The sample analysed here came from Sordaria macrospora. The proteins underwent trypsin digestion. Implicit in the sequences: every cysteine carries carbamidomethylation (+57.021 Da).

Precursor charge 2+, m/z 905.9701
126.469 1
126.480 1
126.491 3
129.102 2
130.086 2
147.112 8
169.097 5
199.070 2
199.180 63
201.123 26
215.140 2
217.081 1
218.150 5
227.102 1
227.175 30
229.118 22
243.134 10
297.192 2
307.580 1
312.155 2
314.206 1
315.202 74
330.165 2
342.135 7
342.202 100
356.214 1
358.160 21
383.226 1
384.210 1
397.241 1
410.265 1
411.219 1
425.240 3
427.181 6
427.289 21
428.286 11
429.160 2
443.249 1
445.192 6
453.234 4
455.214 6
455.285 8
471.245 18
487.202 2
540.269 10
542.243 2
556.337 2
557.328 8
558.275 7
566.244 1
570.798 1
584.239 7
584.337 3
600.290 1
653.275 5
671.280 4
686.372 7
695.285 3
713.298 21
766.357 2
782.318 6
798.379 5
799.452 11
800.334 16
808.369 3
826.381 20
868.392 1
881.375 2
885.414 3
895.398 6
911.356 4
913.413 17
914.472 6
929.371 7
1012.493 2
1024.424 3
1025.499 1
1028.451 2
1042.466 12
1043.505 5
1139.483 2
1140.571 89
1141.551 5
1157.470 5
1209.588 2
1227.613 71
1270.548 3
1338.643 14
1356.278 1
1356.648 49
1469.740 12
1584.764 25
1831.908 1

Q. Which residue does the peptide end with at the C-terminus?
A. Lysine (K).

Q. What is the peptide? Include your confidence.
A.
- IIDIESPEDLEEIPAK (99%)

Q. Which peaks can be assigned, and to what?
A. 129.10 -> y(1)-H2O, 130.09 -> y(1)-NH3, 147.11 -> y(1), 169.10 -> int(PA), 199.07 -> int(ES-H2O), 199.18 -> a(2), 201.12 -> y(2)-NH3, 215.14 -> int(IE-CO), 217.08 -> int(ES), 218.15 -> y(2), 227.10 -> int(PE), 227.18 -> b(2), 229.12 -> int(ID), 243.13 -> int(IE), 297.19 -> y(3)-H2O, 312.16 -> int(IES-H2O), 314.21 -> a(3), 315.20 -> y(3), 330.17 -> int(IES), 342.20 -> b(3), 358.16 -> int(DIE), 427.29 -> a(4), 428.29 -> y(4), 429.16 -> int(SPED), 445.19 -> int(DIES), 455.21 -> int(PEDL), 455.29 -> b(4), 471.25 -> int(IDIE), 487.20 -> int(EDLE), 557.33 -> y(5), 570.80 -> y(10) 2+, 686.37 -> y(6), 713.30 -> int(PEDLEE), 799.45 -> y(7), 914.47 -> y(8), 1012.49 -> b(9), 1140.57 -> y(10), 1209.59 -> y(11)-H2O, 1227.61 -> y(11), 1338.64 -> y(12)-H2O, 1356.65 -> y(12), 1469.74 -> y(13), 1584.76 -> y(14)